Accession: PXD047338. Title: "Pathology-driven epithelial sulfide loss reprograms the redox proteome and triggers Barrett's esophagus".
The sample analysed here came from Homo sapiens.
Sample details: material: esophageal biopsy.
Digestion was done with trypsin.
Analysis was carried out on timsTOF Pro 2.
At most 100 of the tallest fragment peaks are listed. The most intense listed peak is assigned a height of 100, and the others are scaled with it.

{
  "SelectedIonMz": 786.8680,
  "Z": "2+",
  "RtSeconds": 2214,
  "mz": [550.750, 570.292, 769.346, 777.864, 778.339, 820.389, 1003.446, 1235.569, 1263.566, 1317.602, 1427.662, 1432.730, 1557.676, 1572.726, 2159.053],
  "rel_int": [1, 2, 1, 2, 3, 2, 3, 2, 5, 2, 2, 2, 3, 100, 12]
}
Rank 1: PASPERDYSPYYK (0.90)
Mods: none | Bonds covered: 5 of 12 | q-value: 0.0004 | Protein match: Keratin, type I cytoskeletal 13 (KRT13, P13646) | Location: 145-157 | Taxon: Homo sapiens | Precursor neutral mass: 1571.721 Da | Cleavage: one end was not made by the enzyme
Assignments:
  1572.73 precursor
  1263.57 b11
  1003.45 b9
  1235.57 a11
  777.86 precursor-H2O++
  570.29 y4
  820.39 y6
  1317.60 y10
  550.75 b10++